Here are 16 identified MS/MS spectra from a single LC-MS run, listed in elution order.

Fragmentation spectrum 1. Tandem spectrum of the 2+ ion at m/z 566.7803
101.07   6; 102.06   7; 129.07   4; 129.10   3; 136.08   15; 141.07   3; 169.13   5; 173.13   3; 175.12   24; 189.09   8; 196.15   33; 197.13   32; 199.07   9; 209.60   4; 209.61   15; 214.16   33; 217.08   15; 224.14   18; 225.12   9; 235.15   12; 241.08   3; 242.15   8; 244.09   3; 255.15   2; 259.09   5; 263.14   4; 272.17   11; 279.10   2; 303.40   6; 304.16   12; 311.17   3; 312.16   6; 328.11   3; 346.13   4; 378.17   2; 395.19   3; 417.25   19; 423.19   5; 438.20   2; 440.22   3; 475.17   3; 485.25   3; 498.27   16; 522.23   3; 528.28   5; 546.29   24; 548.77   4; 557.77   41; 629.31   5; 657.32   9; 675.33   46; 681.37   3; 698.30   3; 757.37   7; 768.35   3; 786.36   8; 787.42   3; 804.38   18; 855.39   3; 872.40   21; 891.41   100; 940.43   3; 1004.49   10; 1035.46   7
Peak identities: 175.12: y1; 304.16: y2; 417.25: y3; 546.29: y4; 675.33: y5; 804.38: y6; 891.41: y7; 1004.49: y8; 242.15: b2; 528.28: y4-H2O; 657.32: y5-H2O; 224.14: b2-H2O; 225.12: b2-NH3; 311.17: b3-H2O; 312.16: b3-NH3; 440.22: b4-H2O; 698.30: b6-H2O; 940.43: b8-H2O; 101.07: a1; 214.16: a2; 557.77: p-H2O++; 189.09: int(SE-CO); 199.07: int(SE-H2O); 217.08: int(SE); 241.08: int(EE-H2O); 259.09: int(EE); 328.11: int(SEE-H2O); 346.13: int(SEE); 475.17: int(SEEE); 102.06: Imm-E
Sequence: QLSEEELER
Probability: 0.99

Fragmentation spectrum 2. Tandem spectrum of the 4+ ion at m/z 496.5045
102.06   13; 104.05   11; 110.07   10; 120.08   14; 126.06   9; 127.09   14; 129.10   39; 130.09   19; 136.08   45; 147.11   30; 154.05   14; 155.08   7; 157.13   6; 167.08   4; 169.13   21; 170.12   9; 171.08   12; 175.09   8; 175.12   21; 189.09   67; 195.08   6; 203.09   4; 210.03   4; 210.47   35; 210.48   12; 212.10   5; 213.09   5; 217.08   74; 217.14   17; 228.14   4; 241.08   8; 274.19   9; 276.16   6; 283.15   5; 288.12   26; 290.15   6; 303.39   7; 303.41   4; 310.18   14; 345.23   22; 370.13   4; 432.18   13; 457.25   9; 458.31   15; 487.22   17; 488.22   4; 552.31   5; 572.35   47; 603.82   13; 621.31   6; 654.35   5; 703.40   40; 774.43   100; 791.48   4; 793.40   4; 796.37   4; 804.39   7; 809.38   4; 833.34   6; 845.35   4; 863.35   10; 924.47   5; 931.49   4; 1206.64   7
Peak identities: 147.11: y1; 276.16: y2; 552.31: y4; 796.37: y6; 924.47: y7; 1206.64: y10; 603.82: y10++; 654.35: y11++; 129.10: y1-H2O; 130.09: y1-NH3; 217.14: a2; 102.06: Imm-E; 104.05: Imm-M; 136.08: Imm-Y
Sequence: IMGPNYTPGKKEDLYEK
Probability: 0.90

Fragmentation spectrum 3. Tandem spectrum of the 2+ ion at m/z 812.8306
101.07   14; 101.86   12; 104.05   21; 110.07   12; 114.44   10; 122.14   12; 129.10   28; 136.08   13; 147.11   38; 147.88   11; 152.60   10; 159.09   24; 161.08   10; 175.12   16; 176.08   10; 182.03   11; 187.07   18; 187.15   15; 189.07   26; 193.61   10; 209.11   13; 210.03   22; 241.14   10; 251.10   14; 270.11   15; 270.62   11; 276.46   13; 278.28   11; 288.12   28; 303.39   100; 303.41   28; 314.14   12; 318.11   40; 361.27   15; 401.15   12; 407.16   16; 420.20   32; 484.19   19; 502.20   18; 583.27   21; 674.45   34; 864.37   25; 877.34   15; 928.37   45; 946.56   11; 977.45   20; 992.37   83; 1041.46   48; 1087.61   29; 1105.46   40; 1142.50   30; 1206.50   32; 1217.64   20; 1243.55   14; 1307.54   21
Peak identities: 175.12: y1; 420.20: y4; 583.27: y5; 877.34: y7; 992.37: y8; 1105.46: y9; 1206.50: y10; 1307.54: y11; 189.07: b2; 318.11: b3; 928.37: y8-CH4SO; 1041.46: y9-CH4SO; 1142.50: y10-CH4SO; 1243.55: y11-CH4SO; 401.15: b4-H2O; 502.20: b5-H2O; 161.08: a2; 270.11: int(GET-H2O); 288.12: int(GET); 104.05: Imm-M; 136.08: Imm-Y
Sequence: MGETTIDM(ox)M(ox)YGGMR
Probability: 0.99

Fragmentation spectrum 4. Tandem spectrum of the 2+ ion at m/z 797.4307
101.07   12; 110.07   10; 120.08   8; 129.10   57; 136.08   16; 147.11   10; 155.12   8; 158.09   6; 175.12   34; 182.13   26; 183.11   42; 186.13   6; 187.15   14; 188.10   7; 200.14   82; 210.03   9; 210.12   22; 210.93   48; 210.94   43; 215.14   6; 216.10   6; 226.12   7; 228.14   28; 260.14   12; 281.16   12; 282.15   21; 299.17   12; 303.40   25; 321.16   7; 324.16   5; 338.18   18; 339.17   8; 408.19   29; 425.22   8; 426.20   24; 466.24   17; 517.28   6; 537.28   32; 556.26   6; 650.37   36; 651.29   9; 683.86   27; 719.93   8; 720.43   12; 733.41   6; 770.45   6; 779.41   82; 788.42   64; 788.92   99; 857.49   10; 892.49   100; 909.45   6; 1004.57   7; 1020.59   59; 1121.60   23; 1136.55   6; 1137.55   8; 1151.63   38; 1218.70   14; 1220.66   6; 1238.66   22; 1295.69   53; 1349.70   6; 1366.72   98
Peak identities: 175.12: y1; 338.18: y2; 466.24: y3; 537.28: y4; 650.37: y5; 779.41: y6; 892.49: y7; 1020.59: y8; 1151.63: y9; 1238.66: y10; 1295.69: y11; 1366.72: y12; 683.86: y12++; 733.41: y13++; 228.14: b2; 299.17: b3; 158.09: y1-NH3; 321.16: y2-NH3; 1220.66: y10-H2O; 1349.70: y12-NH3; 210.12: b2-H2O; 281.16: b3-H2O; 282.15: b3-NH3; 339.17: b4-NH3; 425.22: b5-H2O; 426.20: b5-NH3; 556.26: b6-H2O; 101.07: a1; 200.14: a2; 788.42: p-H2O++; 788.92: p-NH3++; 216.10: int(AGS); 260.14: int(MK); 136.08: Imm-Y
Sequence: QVAGSMKLELAQYR
Probability: 0.99

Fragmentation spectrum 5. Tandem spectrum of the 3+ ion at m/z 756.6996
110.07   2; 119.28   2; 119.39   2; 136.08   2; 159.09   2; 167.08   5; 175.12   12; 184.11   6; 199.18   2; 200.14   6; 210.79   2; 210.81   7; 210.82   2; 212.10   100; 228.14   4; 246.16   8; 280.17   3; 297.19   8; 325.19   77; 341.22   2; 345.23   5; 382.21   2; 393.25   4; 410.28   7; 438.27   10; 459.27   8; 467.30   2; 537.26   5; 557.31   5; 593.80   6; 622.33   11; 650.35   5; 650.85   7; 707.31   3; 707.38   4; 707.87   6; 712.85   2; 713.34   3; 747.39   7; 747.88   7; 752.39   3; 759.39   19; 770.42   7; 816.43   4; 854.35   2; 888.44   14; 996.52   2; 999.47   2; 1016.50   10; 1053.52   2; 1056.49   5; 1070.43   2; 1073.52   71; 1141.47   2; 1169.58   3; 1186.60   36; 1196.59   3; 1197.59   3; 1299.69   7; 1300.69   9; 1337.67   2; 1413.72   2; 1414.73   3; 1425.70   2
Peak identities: 175.12: y1; 707.31: y6; 854.35: y7; 1070.43: y9; 1141.47: y10; 816.43: b8; 1299.69: b13; 1414.73: b14; 280.17: b3-H2O; 996.52: b10-H2O; 136.08: Imm-Y; 1300.69: b13 iso1
Sequence: IPSAVGYQPTLATDM(ox)GSMQER
Probability: 0.85
Also possible: IPSAVGYQPTLATDMGSM(ox)QER [0.05]

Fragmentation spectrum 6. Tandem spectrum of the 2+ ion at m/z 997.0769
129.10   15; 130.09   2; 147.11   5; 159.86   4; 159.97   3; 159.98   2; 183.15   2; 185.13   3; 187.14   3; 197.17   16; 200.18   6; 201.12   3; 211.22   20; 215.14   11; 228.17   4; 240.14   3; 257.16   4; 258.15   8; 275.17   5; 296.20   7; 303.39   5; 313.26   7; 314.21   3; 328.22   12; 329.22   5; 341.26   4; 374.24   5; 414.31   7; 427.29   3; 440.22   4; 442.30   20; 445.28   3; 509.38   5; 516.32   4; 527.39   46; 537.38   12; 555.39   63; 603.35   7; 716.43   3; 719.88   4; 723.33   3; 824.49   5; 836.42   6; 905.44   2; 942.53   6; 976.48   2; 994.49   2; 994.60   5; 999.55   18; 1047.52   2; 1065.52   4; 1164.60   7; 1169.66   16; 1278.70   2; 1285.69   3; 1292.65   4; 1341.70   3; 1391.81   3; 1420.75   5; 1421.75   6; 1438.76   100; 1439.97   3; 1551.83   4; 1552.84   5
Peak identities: 147.11: y1; 275.17: y2; 374.24: y3; 445.28: y4; 516.32: y5; 603.35: y6; 716.43: y7; 942.53: y9; 999.55: y10; 1169.66: y12; 1341.70: y14; 1438.76: y15; 719.88: y15++; 1551.83: y16; 228.17: b2; 329.22: b3; 442.30: b4; 555.39: b5; 824.49: b8; 994.60: b10; 129.10: y1-H2O; 130.09: y1-NH3; 257.16: y2-H2O; 258.15: y2-NH3; 1420.75: y15-H2O; 537.38: b5-H2O; 200.18: a2; 414.31: a4; 527.39: a5; 187.14: int(TL-CO); 201.12: int(VT); 215.14: int(TL); 296.20: int(VTL-H2O); 314.21: int(VTL); 328.22: int(TLI); 427.29: int(VTLI); 440.22: int(PGDGI); 1421.75: y15-H2O iso1; 1552.84: y16 iso1
Sequence: KVTLIPGDGIGPEISAAVQK
Probability: 0.99

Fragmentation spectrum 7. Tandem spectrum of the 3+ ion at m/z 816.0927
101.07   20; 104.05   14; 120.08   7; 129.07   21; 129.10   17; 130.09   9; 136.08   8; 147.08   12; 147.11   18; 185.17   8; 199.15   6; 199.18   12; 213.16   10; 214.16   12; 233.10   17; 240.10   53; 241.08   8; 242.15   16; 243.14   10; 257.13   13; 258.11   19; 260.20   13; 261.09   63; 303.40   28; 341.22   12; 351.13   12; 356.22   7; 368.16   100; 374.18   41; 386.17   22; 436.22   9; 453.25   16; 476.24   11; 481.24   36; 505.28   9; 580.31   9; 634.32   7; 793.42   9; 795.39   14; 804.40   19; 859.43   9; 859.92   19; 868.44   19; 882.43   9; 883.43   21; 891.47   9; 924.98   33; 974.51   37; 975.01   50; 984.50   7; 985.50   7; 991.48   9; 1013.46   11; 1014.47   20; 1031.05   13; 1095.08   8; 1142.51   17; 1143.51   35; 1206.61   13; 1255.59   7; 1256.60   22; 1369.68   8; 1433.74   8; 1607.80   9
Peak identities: 147.11: y1; 260.20: y2; 505.28: y4; 634.32: y5; 991.48: y8; 1206.61: y10; 1433.74: y13; 1607.80: y15; 804.40: y15++; 868.44: y16++; 924.98: y17++; 974.51: y18++; 1031.05: y19++; 1095.08: y20++; 258.11: b2; 386.17: b3; 129.10: y1-H2O; 130.09: y1-NH3; 859.43: y7-NH3; 795.39: y15-H2O++; 859.92: y16-NH3++; 240.10: b2-H2O; 241.08: b2-NH3; 368.16: b3-H2O; 481.24: b4-H2O; 580.31: b5-H2O; 185.17: int(IV-CO); 213.16: int(IV); 214.16: int(QI-CO); 242.15: int(QI); 243.14: int(EI); 257.13: int(QQ); 341.22: int(QIV); 101.07: Imm-Q; 104.05: Imm-M; 975.01: y18++ iso1
Sequence: EQQIVIQSSGGLSKDEIENMIK
Probability: 0.99

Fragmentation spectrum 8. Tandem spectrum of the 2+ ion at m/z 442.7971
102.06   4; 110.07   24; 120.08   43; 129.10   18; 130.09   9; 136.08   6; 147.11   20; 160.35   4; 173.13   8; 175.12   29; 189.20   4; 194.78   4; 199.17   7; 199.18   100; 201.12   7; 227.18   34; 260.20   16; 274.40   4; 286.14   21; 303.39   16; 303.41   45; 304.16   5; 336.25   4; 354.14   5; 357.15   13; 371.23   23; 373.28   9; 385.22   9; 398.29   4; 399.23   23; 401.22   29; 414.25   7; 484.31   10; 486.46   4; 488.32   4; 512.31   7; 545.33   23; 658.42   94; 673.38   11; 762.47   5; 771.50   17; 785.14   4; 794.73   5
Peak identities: 147.11: y1; 260.20: y2; 373.28: y3; 488.32: y4; 545.33: y5; 658.42: y6; 771.50: y7; 227.18: b2; 512.31: b5; 129.10: y1-H2O; 130.09: y1-NH3; 199.18: a2; 484.31: a5; 286.14: int(LGD); 399.23: int(LLGD)
Sequence: LLLGDIIK
Probability: 0.99

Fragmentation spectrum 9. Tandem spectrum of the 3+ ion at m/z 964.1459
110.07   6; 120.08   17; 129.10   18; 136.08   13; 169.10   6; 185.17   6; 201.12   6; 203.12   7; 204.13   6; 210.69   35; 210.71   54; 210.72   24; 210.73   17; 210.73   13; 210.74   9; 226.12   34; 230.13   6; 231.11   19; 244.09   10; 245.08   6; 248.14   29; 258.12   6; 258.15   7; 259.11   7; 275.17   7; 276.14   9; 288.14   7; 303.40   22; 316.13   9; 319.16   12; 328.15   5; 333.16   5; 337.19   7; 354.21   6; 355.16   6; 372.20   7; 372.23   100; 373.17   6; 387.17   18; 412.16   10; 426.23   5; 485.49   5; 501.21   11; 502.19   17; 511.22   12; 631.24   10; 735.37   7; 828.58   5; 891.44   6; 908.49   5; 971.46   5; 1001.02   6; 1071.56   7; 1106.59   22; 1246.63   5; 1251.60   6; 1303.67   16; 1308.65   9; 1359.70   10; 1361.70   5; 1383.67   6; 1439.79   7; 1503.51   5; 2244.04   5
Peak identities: 275.17: y2; 372.23: y3; 908.49: y7; 1106.59: y9; 1001.02: y16++; 276.14: b2; 333.16: b3; 129.10: y1-H2O; 258.15: y2-NH3; 354.21: y3-H2O; 258.12: b2-H2O; 259.11: b2-NH3; 316.13: b3-NH3; 387.17: b4-NH3; 501.21: b5-H2O; 502.19: b5-NH3; 631.24: b6-NH3; 971.46: b9-H2O; 248.14: a2; 226.12: int(PQ); 244.09: int(GAD); 245.08: int(DE); 328.15: int(PTE); 735.37: int(PTEFFI); 110.07: Imm-H; 120.08: Imm-F; 136.08: Imm-Y
Sequence: QFGADEIEVFHGYYKPTEFFIPQK
Probability: 0.90

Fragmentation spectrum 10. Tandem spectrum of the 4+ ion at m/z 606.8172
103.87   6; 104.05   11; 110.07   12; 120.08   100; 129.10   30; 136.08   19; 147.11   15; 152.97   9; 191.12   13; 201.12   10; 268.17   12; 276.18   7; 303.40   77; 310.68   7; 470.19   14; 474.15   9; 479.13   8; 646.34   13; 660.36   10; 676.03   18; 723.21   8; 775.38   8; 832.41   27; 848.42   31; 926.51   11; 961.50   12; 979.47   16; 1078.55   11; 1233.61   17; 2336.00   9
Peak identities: 147.11: y1; 660.36: y6; 775.38: y7; 832.41: y8; 979.47: y9; 1078.55: y10; 646.34: b6; 848.42: b8; 961.50: b9; 1233.61: b13; 129.10: y1-H2O; 104.05: Imm-M; 120.08: Imm-F
Sequence: KSTLTDMAIASGGIVFGDDADLVK
Probability: 0.90

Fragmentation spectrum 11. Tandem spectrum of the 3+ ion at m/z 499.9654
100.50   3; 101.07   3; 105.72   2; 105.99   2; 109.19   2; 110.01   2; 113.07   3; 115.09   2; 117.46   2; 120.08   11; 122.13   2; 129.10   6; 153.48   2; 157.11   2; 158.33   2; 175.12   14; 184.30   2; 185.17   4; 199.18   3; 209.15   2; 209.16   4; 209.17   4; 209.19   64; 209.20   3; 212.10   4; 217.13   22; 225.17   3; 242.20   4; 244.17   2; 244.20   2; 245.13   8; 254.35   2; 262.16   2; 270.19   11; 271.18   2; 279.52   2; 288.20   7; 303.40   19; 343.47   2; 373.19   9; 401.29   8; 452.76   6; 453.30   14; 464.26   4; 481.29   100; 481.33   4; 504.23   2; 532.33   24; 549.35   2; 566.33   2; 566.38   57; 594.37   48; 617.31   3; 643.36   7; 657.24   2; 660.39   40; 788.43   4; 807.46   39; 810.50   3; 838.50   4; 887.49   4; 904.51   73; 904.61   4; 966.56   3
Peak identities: 175.12: y1; 288.20: y2; 401.29: y3; 532.33: y4; 660.39: y5; 807.46: y6; 904.51: y7; 452.76: y7++; 566.33: y9++; 270.19: b2; 481.29: b4; 594.37: b5; 838.50: b7; 966.56: b8; 157.11: y1-H2O; 271.18: y2-NH3; 643.36: y5-NH3; 887.49: y7-NH3; 464.26: b4-NH3; 242.20: a2; 453.30: a4; 566.38: a5; 810.50: a7; 212.10: int(PN); 217.13: int(PF-CO); 245.13: int(PF); 373.19: int(PFQ); 504.23: int(PFQM); 617.31: int(PFQML); 101.07: Imm-Q; 120.08: Imm-F
Sequence: RIPNIPFQMLLR
Probability: 0.99

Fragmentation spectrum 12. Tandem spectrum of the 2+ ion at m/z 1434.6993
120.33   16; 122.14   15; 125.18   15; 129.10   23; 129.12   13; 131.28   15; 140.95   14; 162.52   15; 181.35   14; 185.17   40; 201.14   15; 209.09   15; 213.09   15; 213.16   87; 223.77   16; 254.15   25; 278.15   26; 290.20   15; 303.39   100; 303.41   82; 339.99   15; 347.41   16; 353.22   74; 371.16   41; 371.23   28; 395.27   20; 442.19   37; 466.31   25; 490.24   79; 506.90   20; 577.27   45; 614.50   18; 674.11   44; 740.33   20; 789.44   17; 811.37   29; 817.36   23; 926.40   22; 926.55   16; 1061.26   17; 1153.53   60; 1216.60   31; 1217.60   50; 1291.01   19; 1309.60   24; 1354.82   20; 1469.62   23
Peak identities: 278.15: y2; 490.24: y4; 577.27: y5; 740.33: y6; 811.37: y7; 926.40: y8; 1153.53: y10; 1309.60: y12; 1469.62: y13; 213.16: b2; 129.10: y1-H2O; 395.27: b4-H2O; 466.31: b5-H2O; 185.17: a2; 371.16: int(PSAD); 442.19: int(PSADA)
Sequence: VIISAPSADAPMFVC(cam)GVNLDAYSPDMK
Probability: 0.90

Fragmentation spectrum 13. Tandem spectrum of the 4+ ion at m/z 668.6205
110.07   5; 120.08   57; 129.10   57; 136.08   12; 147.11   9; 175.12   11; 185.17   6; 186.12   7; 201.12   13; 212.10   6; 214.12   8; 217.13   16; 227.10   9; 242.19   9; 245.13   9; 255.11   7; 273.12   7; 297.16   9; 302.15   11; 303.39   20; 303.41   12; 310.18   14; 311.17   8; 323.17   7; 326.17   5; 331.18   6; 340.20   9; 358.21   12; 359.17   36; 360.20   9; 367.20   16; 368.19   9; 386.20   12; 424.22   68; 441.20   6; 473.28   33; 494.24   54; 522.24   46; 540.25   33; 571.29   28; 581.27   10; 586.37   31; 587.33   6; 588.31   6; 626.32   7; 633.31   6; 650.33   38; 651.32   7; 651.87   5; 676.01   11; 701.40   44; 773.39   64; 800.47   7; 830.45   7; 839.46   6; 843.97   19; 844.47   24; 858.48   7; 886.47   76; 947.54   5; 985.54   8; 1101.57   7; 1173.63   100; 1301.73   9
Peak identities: 175.12: y1; 360.20: y3; 473.28: y4; 586.37: y5; 701.40: y6; 800.47: y7; 947.54: y8; 1173.63: y10; 1301.73: y11; 843.97: y16++; 626.32: b6; 773.39: b7; 886.47: b8; 985.54: b9; 323.17: b3-H2O; 858.48: a8; 201.12: int(SL); 214.12: int(VGG); 227.10: int(PE); 242.19: int(LK); 273.12: int(GGAS); 326.17: int(PDI); 441.20: int(PDID); 120.08: Imm-F; 844.47: y16++ iso1
Sequence: KPDIDGFLVGGASLKPEFVDIINAR
Probability: 0.99

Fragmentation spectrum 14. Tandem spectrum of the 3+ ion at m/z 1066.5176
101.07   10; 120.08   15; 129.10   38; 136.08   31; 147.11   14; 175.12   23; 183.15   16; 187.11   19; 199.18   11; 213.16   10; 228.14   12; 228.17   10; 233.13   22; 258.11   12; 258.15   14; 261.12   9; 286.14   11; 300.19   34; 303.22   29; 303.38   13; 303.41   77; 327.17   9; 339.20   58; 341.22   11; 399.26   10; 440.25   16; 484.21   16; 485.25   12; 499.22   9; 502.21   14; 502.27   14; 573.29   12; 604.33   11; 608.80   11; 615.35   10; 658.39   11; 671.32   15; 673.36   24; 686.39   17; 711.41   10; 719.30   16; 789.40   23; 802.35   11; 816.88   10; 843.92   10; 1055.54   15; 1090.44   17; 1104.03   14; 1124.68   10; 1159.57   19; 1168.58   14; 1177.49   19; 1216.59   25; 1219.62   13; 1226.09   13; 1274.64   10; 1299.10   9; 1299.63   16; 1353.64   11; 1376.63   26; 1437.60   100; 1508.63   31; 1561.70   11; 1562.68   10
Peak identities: 147.11: y1; 303.22: y2; 604.33: y4; 789.40: y6; 1159.57: y9; 1216.59: y10; 608.80: y10++; 1376.63: y11; 1561.70: y13; 816.88: y14++; 1104.03: y20++; 286.14: b3; 502.21: b5; 1353.64: b13; 129.10: y1-H2O; 484.21: b5-H2O; 258.15: a3; 485.25: int(IGQW); 101.07: Imm-Q; 120.08: Imm-F
Sequence: DGISEVFDKFGGTVLANAC(cam)GPC(cam)IGQWDRK
Probability: 0.99

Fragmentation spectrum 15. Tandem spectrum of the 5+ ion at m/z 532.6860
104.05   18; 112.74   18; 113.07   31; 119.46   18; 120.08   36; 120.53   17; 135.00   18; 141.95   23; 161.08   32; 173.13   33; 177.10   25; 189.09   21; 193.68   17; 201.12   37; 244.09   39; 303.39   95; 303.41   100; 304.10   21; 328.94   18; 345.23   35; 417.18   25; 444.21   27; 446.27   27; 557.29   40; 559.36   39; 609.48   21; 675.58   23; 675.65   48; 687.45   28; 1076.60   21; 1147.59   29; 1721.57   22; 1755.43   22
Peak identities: 345.23: y3; 446.27: y4; 559.36: y5; 687.45: y6; 1147.59: y10; 201.12: b2; 444.21: b4; 557.29: b5; 173.13: a2; 304.10: int(GMD); 417.18: int(LGMD); 104.05: Imm-M
Sequence: SLQDIIAILGMDELSEEDKLTVAR
Probability: 0.90

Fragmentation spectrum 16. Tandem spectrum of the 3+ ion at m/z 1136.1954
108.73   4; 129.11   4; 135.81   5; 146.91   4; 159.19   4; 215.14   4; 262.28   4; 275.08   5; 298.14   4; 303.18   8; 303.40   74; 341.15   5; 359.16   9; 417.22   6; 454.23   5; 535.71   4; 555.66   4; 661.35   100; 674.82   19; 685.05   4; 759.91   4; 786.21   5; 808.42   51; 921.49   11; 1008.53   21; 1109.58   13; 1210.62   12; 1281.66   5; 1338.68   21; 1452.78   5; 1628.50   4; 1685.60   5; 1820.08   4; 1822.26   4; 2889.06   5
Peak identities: 303.18: y2; 417.22: y3; 661.35: y5; 808.42: y6; 921.49: y7; 1008.53: y8; 1109.58: y9; 1210.62: y10; 1281.66: y11; 1338.68: y12; 359.16: b4; 341.15: b4-H2O; 454.23: b5-H2O; 215.14: int(TI); 275.08: int(C(cam)N)
Sequence: GVDSISC(cam)TGMATIC(cam)NMGAEIGATTSLFPFNQR
Probability: 0.90

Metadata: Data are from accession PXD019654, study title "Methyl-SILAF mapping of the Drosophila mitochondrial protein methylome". The analysed material came from Drosophila melanogaster. Protein digestion was performed with trypsin. MS2 fragmentation method: HCD.